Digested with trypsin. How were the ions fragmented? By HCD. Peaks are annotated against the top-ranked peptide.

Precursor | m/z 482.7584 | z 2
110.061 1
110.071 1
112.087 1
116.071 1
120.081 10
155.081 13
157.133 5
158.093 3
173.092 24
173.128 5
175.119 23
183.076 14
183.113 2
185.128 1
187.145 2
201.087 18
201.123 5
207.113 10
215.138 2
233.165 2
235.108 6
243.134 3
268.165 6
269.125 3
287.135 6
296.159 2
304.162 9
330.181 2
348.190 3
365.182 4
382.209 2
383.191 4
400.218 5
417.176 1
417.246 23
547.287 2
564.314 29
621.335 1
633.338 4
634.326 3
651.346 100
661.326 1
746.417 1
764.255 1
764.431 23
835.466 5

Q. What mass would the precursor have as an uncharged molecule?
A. 963.502 Da, calculated as (m/z − 1.00728) × 2.

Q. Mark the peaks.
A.
112.087: Imm-R-NH3
120.081: Imm-F
157.133: internal AI-CO
158.093: y1-NH3
173.092: a2
173.128: internal IS-CO
175.119: y1
183.076: b2-H2O
183.113: internal IS-H2O
185.128: internal AI
201.087: b2
201.123: internal IS
207.113: internal SF-CO
215.138: internal LE-CO
235.108: internal SF
243.134: internal LE
287.135: y2-NH3
296.159: b3-H2O
304.162: y2
330.181: internal ISF-H2O
348.190: internal ISF
383.191: b4-H2O
400.218: y3-NH3
417.246: y3
547.287: y4-NH3
564.314: y4
633.338: y5-H2O
634.326: y5-NH3
651.346: y5
746.417: y6-H2O
764.431: y6
835.466: y7

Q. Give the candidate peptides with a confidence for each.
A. EAISFLER
P(correct): 0.99

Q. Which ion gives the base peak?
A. mz=651.346; ion=y5; description=the last 5 residues (SFLER), charge 1+